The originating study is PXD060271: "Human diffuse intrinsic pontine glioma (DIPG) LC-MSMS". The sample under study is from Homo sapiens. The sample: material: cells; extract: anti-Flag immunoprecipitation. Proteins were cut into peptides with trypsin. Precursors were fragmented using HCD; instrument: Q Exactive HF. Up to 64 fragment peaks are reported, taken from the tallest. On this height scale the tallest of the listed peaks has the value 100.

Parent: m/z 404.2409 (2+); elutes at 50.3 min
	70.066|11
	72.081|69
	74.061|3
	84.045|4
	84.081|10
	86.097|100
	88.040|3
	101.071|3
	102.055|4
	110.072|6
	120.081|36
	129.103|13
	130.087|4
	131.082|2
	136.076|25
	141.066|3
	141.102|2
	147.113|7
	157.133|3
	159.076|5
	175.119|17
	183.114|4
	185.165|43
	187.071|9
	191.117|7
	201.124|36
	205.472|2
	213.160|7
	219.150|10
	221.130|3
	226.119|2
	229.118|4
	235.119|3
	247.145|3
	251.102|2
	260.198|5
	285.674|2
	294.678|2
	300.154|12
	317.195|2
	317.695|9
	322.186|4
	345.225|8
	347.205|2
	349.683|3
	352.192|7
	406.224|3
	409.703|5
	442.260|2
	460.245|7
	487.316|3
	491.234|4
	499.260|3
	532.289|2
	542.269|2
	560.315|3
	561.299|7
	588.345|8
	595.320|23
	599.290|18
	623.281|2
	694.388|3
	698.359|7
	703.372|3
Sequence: LVGYTVR (moderate, 80%)
Precursor neutral mass: 806.467 Da
Annotated peaks: V immonium 72.081, T immonium 74.061, L/I immonium 86.097, Y immonium 136.076, y1 175.119, int TV-18 183.114, a2 185.165, int TV 201.124, b2 213.160, y5 595.320, y6 694.388